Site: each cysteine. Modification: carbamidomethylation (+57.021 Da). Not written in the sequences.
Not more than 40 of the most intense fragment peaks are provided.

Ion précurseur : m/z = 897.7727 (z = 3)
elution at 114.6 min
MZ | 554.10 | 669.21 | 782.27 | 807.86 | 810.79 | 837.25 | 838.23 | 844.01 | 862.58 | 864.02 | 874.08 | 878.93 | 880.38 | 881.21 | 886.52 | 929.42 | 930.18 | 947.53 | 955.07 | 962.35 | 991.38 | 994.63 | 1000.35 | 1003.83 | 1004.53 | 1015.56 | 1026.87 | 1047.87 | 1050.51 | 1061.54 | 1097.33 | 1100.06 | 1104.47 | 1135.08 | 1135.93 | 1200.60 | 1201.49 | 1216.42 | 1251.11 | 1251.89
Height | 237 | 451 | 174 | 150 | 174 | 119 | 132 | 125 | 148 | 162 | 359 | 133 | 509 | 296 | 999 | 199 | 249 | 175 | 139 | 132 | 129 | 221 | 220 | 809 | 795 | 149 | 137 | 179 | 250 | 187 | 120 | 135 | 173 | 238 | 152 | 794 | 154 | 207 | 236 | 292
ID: IM(+15.99)TMVDPNAAGVVTFQAFIDFMTR (prob. 45%); or IMTM(+15.99)VDPNAAGVVTFQAFIDFMTR (prob. 45%)
The doubt is over which residue is modified.
Measured neutral mass: 2690.296 Da
Explained peaks, assuming the first: 554.10 y4, 669.21 y5, 782.27 y6, 837.25 b16-H2O²⁺, 929.42 y7, 1000.35 y8, 1050.51 y19²⁺, 1100.06 y20²⁺, 1216.42 b12

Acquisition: Cleaved with trypsin. Acquired with CID fragmentation. Fragment masses are of low resolution, good to about 0.5 m/z.